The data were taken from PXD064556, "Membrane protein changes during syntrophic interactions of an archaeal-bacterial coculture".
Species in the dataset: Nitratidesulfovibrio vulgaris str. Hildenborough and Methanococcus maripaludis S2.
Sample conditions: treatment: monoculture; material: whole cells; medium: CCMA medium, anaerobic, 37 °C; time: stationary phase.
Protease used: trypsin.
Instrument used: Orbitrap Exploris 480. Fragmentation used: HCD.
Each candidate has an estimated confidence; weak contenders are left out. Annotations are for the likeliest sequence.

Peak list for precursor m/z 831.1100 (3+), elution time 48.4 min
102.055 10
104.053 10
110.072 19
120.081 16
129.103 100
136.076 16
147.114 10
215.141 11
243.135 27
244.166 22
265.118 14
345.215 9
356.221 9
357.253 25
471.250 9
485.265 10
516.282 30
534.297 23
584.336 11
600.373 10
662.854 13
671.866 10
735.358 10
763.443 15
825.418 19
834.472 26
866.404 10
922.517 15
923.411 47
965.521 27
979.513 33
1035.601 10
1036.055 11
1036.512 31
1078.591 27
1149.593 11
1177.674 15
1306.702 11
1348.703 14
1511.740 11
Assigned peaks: {"147.114": "y1 +K", "244.166": "y2 +P", "345.215": "y3 +T", "735.358": "y7", "866.404": "y8 +M", "923.411": "y9 +G", "1036.512": "y10 +L", "1149.593": "y11 +L", "1348.703": "y13 +AQ", "1511.740": "y14 +Y", "979.513": "y18++", "1036.055": "y19++ +L", "534.297": "b4", "671.866": "b11++", "129.103": "y1-H2O", "516.282": "b4-H2O", "662.854": "b11-H2O++", "102.055": "a1", "265.118": "a2", "825.418": "prec-NH3+++", "104.053": "imm. M", "110.072": "imm. H", "136.076": "imm. Y"}
Match: EYKLPVIHYAQLLGMAMGMTPK [0.99]
Precursor error: +9.8 ppm; Precursor neutral mass: 2490.308 Da